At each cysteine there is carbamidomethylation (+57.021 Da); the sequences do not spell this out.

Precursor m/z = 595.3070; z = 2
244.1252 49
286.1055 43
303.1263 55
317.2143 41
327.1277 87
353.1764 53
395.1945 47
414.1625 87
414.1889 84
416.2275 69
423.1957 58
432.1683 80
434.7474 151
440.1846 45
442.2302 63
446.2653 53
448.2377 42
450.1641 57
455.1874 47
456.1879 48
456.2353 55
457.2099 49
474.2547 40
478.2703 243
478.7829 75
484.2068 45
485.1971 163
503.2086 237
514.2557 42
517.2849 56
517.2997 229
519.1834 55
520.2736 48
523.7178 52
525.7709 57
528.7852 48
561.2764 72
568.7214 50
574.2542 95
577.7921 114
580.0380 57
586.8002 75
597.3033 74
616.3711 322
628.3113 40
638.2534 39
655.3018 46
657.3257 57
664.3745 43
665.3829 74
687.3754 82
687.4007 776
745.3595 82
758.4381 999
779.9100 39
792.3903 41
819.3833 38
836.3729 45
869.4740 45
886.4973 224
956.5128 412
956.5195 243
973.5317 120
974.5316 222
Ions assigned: y8 at 758.4381, y7 at 687.4007, y10-NH3 at 956.5128, y6 at 616.3711, y10-H2O^2 at 478.2703, b5 at 503.2086, y5 at 517.2997, y9 at 886.4973, b5-H2O at 485.1971, y9-H2O^2 at 434.7474, y10 at 973.5317, b6 at 574.2542, b4-H2O at 414.1625, b4 at 432.1683, precursor-NH3^2 at 586.8002, y4 at 446.2653, y11-H2O^2 at 528.7852, b7-H2O at 655.3018, y9-NH3 at 869.4740, b3-H2O at 286.1055, y3 at 317.2143
Leading candidate: DTSQAAVAEAVK (almost certain, 99%)
PTMs: none | Protein match: PF03932 family protein CutC (cutC, B8GZC1) | Neutral mass: 1188.599 Da | Stretches of unproven order: D1-T2, A10-K12

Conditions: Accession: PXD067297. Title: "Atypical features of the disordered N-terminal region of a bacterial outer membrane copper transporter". Sample: Caulobacter vibrioides NA1000. Digestion of the proteins employed trypsin. Recorded on timsTOF Pro.